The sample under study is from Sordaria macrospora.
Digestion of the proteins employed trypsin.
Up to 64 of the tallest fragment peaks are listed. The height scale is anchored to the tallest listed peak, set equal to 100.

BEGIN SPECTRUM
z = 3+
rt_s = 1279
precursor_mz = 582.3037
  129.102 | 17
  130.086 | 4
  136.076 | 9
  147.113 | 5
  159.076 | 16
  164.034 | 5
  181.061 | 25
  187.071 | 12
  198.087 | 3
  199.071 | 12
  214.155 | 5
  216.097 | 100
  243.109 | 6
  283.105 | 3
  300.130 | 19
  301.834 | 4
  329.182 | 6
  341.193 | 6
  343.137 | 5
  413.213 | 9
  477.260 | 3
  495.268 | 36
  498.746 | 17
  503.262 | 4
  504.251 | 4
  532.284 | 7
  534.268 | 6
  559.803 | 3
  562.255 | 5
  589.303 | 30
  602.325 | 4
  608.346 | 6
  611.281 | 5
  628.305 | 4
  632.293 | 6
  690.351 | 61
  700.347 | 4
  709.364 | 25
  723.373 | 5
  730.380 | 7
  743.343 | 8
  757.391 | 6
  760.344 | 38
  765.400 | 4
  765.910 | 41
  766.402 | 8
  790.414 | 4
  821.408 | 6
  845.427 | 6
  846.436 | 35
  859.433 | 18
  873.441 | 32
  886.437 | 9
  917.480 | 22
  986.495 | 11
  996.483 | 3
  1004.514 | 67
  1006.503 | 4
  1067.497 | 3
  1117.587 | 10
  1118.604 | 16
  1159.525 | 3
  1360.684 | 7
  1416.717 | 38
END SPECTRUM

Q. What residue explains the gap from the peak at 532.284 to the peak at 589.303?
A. A difference of 57.019 is observed; it matches glycine (G), residue mass 57.021.

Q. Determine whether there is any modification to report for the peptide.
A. The answer is no.

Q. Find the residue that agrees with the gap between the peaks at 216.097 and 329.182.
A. Here the gap is 113.085, a match for leucine or isoleucine (L/I) with its residue mass of 113.084.

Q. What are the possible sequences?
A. SQIGNQISAGVTGGGRDK - confident, 99%

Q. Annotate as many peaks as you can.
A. y1-18 = 129.102 | y1-17 = 130.086 | y1 = 147.113 | internal-SA = 159.076 | b2-18 = 198.087 | b2-17 = 199.071 | b2 = 216.097 | internal-NQ = 243.109 | internal-GNQ = 300.130 | b3 = 329.182 | internal-QIGN = 413.213 | y5 = 532.284 | y6 = 589.303 | b6-17 = 611.281 | b6 = 628.305 | y7 = 690.351 | y15-17^2+ = 700.347 | b7-18 = 723.373 | y16^2+ = 765.400 | y9 = 846.436 | y10 = 917.480 | y11-18 = 986.495 | y11 = 1004.514 | y12 = 1117.587 | y15 = 1416.717

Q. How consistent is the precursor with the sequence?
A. The mass error is +1.7 ppm, as the calculated m/z is 582.3027.